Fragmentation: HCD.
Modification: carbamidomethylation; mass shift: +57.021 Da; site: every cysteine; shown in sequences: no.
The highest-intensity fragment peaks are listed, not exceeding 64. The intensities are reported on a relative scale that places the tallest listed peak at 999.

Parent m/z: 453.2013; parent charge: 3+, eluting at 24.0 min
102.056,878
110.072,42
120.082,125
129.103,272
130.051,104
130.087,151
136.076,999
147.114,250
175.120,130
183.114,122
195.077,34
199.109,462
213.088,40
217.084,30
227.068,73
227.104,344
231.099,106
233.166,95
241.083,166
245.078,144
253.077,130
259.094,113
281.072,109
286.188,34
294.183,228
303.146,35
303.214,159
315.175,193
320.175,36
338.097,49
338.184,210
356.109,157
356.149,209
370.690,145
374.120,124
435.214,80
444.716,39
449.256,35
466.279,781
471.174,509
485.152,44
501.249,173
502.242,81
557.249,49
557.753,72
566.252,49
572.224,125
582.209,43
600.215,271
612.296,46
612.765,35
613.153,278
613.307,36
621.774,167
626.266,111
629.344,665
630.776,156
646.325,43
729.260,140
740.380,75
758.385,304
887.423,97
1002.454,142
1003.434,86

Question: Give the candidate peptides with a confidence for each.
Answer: PEEDEEYYRK 0.90

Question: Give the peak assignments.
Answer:
y1 +K: 147.114
y2 +R: 303.214
y3 +Y: 466.279
y4 +Y: 629.344
y4²⁺: 315.175
y5 +E: 758.385
y6 +E: 887.423
y7 +D: 1002.454
y8²⁺ +E: 566.252
y9²⁺ +E: 630.776
b2 +PE: 227.104
b3 +E: 356.149
b4 +D: 471.174
b5 +E: 600.215
b6 +E: 729.260
y1-H2O: 129.103
y1-NH3: 130.087
y2-NH3: 286.188
y3-NH3: 449.256
y5-H2O: 740.380
y5-H2O²⁺: 370.690
y6-H2O²⁺: 435.214
y8-H2O²⁺: 557.249
y9-H2O²⁺: 621.774
b5-H2O: 582.209
a2: 199.109
a5: 572.224
internal ED-CO: 217.084
internal ED-H2O: 227.068
internal EE-CO: 231.099
internal EE-H2O: 241.083
internal ED: 245.078
internal EE: 259.094
internal YR: 320.175
internal EED-H2O: 356.109
internal EED: 374.120
imm(E): 102.056
imm(Y): 136.076

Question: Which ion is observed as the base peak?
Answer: It is imm(Y) at m/z 136.076: the immonium ion of tyrosine.